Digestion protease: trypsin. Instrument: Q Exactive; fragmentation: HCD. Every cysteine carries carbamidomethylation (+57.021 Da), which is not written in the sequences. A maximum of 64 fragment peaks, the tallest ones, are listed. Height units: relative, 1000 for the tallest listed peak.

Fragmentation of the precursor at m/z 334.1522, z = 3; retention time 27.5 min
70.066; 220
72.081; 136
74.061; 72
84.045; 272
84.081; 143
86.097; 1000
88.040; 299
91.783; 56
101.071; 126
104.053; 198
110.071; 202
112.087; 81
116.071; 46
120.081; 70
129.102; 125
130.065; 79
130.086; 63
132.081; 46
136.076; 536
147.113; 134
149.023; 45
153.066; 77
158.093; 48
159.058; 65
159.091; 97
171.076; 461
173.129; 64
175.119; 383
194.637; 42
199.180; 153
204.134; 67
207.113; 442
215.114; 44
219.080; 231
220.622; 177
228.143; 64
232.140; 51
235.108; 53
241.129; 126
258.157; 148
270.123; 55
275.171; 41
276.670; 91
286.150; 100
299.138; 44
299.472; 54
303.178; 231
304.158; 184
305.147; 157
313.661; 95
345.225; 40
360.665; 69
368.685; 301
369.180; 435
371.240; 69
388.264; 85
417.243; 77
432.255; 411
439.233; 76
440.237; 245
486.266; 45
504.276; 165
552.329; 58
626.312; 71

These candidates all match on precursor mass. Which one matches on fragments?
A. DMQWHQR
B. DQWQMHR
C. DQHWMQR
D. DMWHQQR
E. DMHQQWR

A fits best. Matched b and y ions per candidate: 6 for A, 1 for B, 2 for C, 2 for D and 1 for E.

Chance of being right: 0.95
Peaks accounted for:
imm Q-NH3: 84.045
a1: 88.040
imm Q: 101.071
imm M: 104.053
imm H: 110.071
imm R-NH3: 112.087
y1-NH3: 158.093
imm W: 159.091
y1: 175.119
a2: 219.080
y3++: 220.622
y2-NH3: 286.150
y2: 303.178
y4-NH3++: 305.147
y4++: 313.661
y5-NH3++: 369.180
y3: 440.237
y4: 626.312